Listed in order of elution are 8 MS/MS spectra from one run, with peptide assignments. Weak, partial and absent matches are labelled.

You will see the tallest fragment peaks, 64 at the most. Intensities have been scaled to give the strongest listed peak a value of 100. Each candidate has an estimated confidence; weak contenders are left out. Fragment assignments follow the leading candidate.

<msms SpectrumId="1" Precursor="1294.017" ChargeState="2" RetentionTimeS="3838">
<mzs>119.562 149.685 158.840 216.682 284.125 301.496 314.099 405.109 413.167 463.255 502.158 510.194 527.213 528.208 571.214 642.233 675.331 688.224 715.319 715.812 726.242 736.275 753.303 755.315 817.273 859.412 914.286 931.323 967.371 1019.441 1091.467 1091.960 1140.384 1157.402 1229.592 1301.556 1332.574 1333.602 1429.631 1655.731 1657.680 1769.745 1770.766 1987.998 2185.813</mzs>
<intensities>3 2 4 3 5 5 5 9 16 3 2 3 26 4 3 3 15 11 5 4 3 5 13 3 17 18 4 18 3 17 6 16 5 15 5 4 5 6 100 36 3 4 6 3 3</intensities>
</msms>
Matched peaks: 284.125 (int PDA), 405.109 (b3), 413.167 (int EPDA), 463.255 (y4), 502.158 (b4), 527.213 (int PDAEN), 571.214 (int PPSEC(+57.02)), 675.331 (y6), 688.224 (b6), 715.319 (y13^2), 817.273 (b7), 859.412 (y8), 914.286 (b8-NH3), 931.323 (b8), 1019.441 (y9), 1091.467 (y20^2), 1091.960 (y20^2 isotope), 1140.384 (b10-NH3), 1157.402 (b10), 1332.574 (y12), 1429.631 (y13), 1655.731 (y15), 1769.745 (y16)
Top candidate: DC(+57.02)EPDAENPEPPSEC(+57.02)PSPDTSQK picked at isotope +1 (99%)
Molecular formula: C103H156N28O46S2
Calculated monoisotopic mass: 2585.0170 Da
Bond coverage: 11 of 22

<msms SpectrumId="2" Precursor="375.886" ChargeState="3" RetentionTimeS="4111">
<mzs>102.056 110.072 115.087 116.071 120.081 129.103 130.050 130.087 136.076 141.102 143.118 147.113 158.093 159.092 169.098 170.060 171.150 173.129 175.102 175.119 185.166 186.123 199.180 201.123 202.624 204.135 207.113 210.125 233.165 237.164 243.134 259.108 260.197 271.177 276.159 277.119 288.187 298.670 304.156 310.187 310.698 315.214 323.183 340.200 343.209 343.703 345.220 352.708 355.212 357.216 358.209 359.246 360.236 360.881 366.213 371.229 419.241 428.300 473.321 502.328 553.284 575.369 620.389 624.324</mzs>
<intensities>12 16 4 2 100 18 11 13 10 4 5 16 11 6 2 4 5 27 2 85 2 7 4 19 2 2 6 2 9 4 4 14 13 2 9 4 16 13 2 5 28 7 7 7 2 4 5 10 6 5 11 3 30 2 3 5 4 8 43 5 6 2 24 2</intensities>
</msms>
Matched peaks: 102.056 (immonium E), 110.072 (immonium H), 120.081 (immonium F), 129.103 (y1-H2O), 130.087 (y1-NH3), 147.113 (y1), 260.197 (y2), 304.156 (b5-NH3^2), 323.183 (b2), 340.200 (int K(+57.02)PG), 371.229 (y3-H2O), 502.328 (y4), 624.324 (b5)
Top candidate: HK(+57.02)PGFLELK (45%); or H(+57.02)KPGFLELK (15%)
Positional isomers that this scan does not fully resolve.

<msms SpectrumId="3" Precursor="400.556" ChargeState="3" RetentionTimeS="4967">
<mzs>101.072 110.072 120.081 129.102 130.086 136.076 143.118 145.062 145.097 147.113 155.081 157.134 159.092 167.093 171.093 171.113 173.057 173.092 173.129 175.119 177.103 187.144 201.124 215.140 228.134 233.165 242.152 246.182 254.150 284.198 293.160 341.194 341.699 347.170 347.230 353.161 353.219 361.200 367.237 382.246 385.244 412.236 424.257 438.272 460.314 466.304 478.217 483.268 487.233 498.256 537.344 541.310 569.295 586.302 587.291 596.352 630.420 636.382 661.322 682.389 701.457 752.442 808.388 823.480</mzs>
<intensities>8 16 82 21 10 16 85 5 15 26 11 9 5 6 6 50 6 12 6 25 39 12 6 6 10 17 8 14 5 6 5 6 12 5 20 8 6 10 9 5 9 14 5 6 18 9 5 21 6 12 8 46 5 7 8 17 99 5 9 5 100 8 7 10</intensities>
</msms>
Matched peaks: 110.072 (immonium H), 120.081 (immonium F), 129.102 (y1-H2O), 130.086 (y1-NH3), 147.113 (y1), 177.103 (a2), 228.134 (int AGV), 284.198 (int VLA), 341.194 (y2), 483.268 (y4), 487.233 (b6-H2O), 586.302 (b7-H2O), 596.352 (y5), 752.442 (y7), 823.480 (y8)
Top candidate: GFTAAGVLAAH(+57.02)K (75%)

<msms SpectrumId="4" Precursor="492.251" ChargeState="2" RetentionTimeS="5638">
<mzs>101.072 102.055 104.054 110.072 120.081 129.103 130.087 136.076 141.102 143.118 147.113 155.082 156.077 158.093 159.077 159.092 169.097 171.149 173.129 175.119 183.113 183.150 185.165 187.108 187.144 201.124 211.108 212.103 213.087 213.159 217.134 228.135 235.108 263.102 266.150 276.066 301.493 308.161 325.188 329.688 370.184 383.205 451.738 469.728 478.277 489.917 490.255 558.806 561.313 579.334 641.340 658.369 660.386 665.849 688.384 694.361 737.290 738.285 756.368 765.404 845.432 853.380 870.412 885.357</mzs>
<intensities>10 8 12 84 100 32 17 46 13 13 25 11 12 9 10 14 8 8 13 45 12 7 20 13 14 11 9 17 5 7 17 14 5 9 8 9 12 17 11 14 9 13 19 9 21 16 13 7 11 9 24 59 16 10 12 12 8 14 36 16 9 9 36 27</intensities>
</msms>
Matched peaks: 136.076 (immonium Y), 158.093 (y1-NH3), 159.092 (immonium W), 175.119 (y1), 211.108 (b2-NH3), 228.135 (b2), 478.277 (y3), 641.340 (y4), 756.368 (y5), 853.380 (y6-NH3), 870.412 (y6)
Top candidate: LNDYLW(+3.99)R (90%)
Molecular formula: C45H66N12O13
Calculated monoisotopic mass: 982.4872 Da
Bond coverage: 5 of 6

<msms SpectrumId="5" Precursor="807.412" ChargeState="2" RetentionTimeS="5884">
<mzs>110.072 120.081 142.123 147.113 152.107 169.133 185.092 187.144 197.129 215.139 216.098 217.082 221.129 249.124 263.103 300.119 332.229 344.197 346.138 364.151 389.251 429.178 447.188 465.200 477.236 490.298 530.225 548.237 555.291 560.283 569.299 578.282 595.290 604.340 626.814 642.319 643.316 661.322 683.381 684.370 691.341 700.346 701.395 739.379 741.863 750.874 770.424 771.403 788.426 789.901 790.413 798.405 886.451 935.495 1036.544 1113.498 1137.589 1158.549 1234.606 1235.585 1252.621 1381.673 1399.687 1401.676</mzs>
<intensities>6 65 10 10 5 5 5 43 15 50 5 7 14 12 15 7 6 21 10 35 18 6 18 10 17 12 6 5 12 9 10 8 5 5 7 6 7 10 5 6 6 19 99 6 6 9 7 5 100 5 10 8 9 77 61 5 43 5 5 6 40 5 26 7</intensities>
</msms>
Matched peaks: 120.081 (immonium F), 147.113 (y1), 185.092 (int SP), 187.144 (a2), 197.129 (b2-H2O), 215.139 (b2), 216.098 (int NT), 217.082 (int DT), 221.129 (int TF-CO), 249.124 (int TF), 263.103 (int FD), 332.229 (y2), 344.197 (b3-H2O), 346.138 (int TFD-H2O), 364.151 (int TFD), 389.251 (y3), 465.200 (int TFDT), 477.236 (b4), 490.298 (y4), 555.291 (int PNTGK(+57.02)), 569.299 (y10^2), 578.282 (b5), 604.340 (y5), 626.814 (y11^2), 661.322 (b6-H2O), 683.381 (y6-H2O), 684.370 (y6-NH3), 691.341 (y12-H2O^2), 700.346 (y12^2), 701.395 (y6), 741.863 (y13-H2O^2), 750.874 (y13^2), 770.424 (y7-H2O), 771.403 (y7-NH3), 788.426 (y7), 798.405 (p-H2O^2), 935.495 (y8), 1036.544 (y9), 1137.589 (y10), 1234.606 (y11-H2O), 1235.585 (y11-NH3), 1252.621 (y11), 1381.673 (y12-H2O), 1399.687 (y12)
Top candidate: LTFDTTFSPNTGK(+57.02)K (90%)
Molecular formula: C72H112N18O24
Calculated monoisotopic mass: 1612.8097 Da
Bond coverage: 13 of 13

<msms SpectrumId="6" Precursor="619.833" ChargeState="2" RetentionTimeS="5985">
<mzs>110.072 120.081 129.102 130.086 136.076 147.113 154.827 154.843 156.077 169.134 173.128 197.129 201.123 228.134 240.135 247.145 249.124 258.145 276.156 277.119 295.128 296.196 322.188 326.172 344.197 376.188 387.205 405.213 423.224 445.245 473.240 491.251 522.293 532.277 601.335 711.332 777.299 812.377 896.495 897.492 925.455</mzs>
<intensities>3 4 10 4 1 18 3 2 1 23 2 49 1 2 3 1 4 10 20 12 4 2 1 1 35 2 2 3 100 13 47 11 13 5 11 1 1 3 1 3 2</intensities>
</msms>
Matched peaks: 129.102 (y1-H2O), 130.086 (y1-NH3), 136.076 (immonium Y), 147.113 (y1), 173.128 (a2), 201.123 (b2), 258.145 (y2-NH3), 296.196 (b3-H2O), 711.332 (y6), 812.377 (y7), 925.455 (y8)
Top candidate: ISILTTYN(+0.98)GQK (50%); or ISILTTYNGQ(+0.98)K (30%)
Positional isomers that this scan does not fully resolve.

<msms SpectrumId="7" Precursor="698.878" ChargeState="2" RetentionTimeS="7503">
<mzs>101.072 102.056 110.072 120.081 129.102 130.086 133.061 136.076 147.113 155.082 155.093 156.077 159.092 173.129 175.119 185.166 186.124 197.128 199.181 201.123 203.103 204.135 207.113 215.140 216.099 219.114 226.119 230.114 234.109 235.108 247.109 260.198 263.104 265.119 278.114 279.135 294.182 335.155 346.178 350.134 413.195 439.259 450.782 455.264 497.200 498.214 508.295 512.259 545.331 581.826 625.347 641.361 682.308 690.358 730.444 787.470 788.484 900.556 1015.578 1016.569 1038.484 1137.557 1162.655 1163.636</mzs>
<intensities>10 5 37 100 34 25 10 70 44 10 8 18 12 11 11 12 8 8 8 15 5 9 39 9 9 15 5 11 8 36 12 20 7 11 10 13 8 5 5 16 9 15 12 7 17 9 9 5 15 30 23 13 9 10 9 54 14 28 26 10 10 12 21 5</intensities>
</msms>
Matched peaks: 102.056 (immonium E), 120.081 (immonium F), 129.102 (y1-H2O), 130.086 (y1-NH3), 147.113 (y1), 207.113 (a2), 235.108 (b2), 260.198 (y2), 263.104 (int FD), 350.134 (int SFD), 450.782 (y8^2), 497.200 (b4), 508.295 (y9^2), 545.331 (y5), 581.826 (y10^2), 625.347 (y11^2), 690.358 (p-NH3^2), 730.444 (y6), 787.470 (y7), 900.556 (y8), 1015.578 (y9), 1038.484 (b9), 1137.557 (b10), 1162.655 (y10)
Top candidate: FSFDLGK(+57.02)GEVIK (75%)

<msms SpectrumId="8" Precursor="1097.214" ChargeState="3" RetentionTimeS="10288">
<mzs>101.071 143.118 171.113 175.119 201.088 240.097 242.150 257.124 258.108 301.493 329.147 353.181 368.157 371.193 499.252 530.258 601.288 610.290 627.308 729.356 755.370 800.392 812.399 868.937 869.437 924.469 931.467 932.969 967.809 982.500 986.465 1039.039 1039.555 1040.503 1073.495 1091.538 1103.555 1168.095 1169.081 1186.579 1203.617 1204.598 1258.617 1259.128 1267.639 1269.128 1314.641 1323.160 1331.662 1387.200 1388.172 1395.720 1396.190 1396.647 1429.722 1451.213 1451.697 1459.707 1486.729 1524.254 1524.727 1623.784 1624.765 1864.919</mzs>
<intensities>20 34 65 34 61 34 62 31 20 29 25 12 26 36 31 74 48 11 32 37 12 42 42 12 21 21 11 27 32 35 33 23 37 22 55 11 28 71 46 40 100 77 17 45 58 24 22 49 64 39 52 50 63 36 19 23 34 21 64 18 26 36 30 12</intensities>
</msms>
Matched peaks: 101.071 (immonium Q), 143.118 (a2), 171.113 (b2), 175.119 (y1), 201.088 (int AE), 240.097 (int EQ-H2O), 242.150 (b3), 257.124 (y4-NH3^2), 258.108 (int EQ), 329.147 (int AEQ), 353.181 (b4-H2O), 371.193 (b4), 499.252 (b5), 530.258 (y4), 601.288 (y5), 610.290 (b6-NH3), 627.308 (b6), 729.356 (y6), 755.370 (b7), 800.392 (y7), 812.399 (y15^2), 868.937 (y16^2), 869.437 (y16^2 isotope), 924.469 (y17-NH3^2), 932.969 (y17^2), 982.500 (y18^2), 986.465 (y8), 1039.039 (y19^2), 1073.495 (y9), 1103.555 (y20^2), 1168.095 (y21^2), 1186.579 (y10), 1203.617 (y22^2), 1258.617 (y23-H2O^2), 1259.128 (y23-NH3^2), 1267.639 (y23^2), 1323.160 (y24-NH3^2), 1331.662 (y24^2), 1387.200 (y25-NH3^2), 1395.720 (y25^2), 1429.722 (y13), 1451.213 (y26-NH3^2), 1459.707 (y26^2), 1486.729 (y14), 1524.254 (y27^2), 1623.784 (y15), 1864.919 (y17)
Top candidate: GLAEQQQQAEELVQLHGGSVLSWAQAPEER picked at isotope +1 (99%)
Molecular formula: C141H222N42O49
Calculated monoisotopic mass: 3287.6171 Da
Bond coverage: 24 of 29

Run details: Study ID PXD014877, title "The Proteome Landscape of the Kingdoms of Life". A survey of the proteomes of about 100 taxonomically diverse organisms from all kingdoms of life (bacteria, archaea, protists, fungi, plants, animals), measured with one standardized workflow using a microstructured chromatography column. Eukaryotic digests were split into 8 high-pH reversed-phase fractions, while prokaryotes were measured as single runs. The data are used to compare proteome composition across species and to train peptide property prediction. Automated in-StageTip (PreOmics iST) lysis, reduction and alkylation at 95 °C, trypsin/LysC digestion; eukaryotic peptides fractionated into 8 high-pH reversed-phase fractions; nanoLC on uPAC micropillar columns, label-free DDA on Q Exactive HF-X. The sample: organism: Gallus gallus; fraction: high-pH fraction 7. Proteins were digested with trypsin. Fragmentation | HCD.